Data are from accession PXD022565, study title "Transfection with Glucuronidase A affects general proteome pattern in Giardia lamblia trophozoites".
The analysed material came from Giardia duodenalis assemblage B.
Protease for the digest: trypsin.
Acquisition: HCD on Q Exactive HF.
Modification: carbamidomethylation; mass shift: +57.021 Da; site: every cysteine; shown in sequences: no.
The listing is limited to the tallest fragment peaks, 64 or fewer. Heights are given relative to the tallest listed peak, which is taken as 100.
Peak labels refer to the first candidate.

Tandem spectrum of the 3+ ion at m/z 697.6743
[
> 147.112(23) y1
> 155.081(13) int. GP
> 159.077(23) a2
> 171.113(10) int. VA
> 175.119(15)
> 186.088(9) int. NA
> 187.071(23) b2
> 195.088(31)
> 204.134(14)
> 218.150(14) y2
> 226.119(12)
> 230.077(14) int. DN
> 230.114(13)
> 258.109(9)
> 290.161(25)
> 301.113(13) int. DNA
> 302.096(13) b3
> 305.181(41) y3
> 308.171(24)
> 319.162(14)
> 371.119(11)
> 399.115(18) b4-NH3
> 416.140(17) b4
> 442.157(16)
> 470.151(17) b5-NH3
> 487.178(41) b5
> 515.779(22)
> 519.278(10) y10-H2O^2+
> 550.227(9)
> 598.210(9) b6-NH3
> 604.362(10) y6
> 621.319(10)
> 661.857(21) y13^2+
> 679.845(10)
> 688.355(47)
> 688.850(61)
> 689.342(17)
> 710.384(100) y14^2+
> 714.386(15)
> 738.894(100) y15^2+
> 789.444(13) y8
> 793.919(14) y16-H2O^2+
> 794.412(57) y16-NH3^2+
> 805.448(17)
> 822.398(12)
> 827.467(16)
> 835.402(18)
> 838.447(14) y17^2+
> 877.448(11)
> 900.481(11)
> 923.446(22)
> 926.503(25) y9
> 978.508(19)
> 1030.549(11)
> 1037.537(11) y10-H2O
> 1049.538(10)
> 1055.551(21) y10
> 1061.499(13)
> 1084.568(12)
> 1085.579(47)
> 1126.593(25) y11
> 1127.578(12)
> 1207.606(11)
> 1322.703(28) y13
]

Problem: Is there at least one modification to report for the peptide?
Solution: No.

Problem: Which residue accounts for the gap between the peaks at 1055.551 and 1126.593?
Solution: The gap equals 71.042 and corresponds to alanine (A), which has a residue mass of 71.037.

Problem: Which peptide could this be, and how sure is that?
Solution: ADDNAQGPPVAEHNASLVSAK
Confidence in the match: near certain

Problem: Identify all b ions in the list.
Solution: b2, b3, b4 and b5.